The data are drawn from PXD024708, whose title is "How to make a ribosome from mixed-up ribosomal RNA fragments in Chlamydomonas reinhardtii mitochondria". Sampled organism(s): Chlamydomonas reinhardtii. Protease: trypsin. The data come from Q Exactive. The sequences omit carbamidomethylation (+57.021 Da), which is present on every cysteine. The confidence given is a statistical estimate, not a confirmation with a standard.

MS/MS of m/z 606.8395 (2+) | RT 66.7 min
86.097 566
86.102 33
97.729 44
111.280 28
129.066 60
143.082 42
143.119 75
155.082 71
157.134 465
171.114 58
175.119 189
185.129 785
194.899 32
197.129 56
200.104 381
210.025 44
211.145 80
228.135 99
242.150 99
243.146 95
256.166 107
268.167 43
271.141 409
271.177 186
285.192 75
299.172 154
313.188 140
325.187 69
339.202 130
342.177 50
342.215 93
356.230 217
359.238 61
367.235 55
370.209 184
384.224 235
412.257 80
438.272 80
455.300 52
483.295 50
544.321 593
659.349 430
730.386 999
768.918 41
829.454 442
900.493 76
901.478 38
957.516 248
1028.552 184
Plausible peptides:
1) LAAGAVADGGAALR 99%
Modifications: none | Elemental formula: C51H89N17O17 | Error: +1.8 ppm | Share of listed intensity explained: 86% | Cleavages seen: 9 of 13 | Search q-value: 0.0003 | Protein match: Uncharacterized protein (CHLRE_03g179901v5, A0A2K3DXQ3) | Species: Chlamydomonas reinhardtii
Fragment ions:
86.097 566 Imm-L/I
86.102 33 ?
97.729 44 ?
111.280 28 ?
129.066 60 AG internal
143.082 42 AA internal
143.119 75 AV-CO internal
155.082 71 ?
157.134 465 a2
171.114 58 AV internal
175.119 189 y1
185.129 785 b2
194.899 32 ?
197.129 56 ?
200.104 381 AAG internal
210.025 44 ?
211.145 80 ?
228.135 99 GAV internal
242.150 99 AVA internal
243.146 95 ?
256.166 107 b3
268.167 43 ?
271.141 409 AAGA internal
271.177 186 y2-NH3
285.192 75 a4
299.172 154 AGAV internal
313.188 140 b4
325.187 69 ?
339.202 130 ?
342.177 50 ?
342.215 93 y3-NH3
356.230 217 a5
359.238 61 y3
367.235 55 ?
370.209 184 ?
384.224 235 b5
412.257 80 ?
438.272 80 ?
455.300 52 a6
483.295 50 b6
544.321 593 y6
659.349 430 y7
730.386 999 y8
768.918 41 ?
829.454 442 y9
900.493 76 y10
901.478 38 ?
957.516 248 y11
1028.552 184 y12